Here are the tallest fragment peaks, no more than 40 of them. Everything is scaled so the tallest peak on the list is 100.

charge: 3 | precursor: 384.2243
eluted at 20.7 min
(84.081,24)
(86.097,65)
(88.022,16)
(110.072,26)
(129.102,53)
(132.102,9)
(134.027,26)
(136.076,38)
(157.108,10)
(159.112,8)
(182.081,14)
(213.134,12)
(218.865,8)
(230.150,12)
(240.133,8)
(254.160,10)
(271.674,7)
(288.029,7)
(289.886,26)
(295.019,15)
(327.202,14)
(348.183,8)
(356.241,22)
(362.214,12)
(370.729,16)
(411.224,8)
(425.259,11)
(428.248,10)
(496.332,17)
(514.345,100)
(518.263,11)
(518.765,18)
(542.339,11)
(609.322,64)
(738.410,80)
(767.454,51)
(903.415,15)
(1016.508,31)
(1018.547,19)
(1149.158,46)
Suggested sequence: RAKSVPTKTY (good)
PTMs: none
Chemical formula: C51H87N15O15
Theoretical neutral mass: 1149.6506 Da
Precursor mass error: +0.4 ppm
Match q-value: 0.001
Peak assignments:
  84.081 imm. K-NH3
  136.076 imm. Y
  182.081 y1+
  213.134 b4-H2O++
  271.674 b5++
  327.202 int(PTK)
  356.241 b3+
  362.214 b7-NH3++
  370.729 b7++
  411.224 y3+
  425.259 b4-H2O+
  428.248 int(PTKT)
  514.345 a5+
  542.339 b5+
  609.322 y5+

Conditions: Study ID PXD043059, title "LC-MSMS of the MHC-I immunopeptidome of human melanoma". Sample source (organism): Homo sapiens. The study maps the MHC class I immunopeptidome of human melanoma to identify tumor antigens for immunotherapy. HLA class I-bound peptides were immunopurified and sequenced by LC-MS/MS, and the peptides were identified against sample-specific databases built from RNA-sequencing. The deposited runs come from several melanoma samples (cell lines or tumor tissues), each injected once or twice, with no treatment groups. Tissue or cell lysis in CHAPS buffer, MHC I immunoprecipitation with W6/32 antibody beads, acid elution, C18 stage-tip peptide isolation; nanoLC-MS/MS on Orbitrap (Q Exactive HF / HF-X), positive mode, data-dependent acquisition. Sample conditions: extract: MHC class I immunoprecipitated peptides. Undigested sample; no protease applied.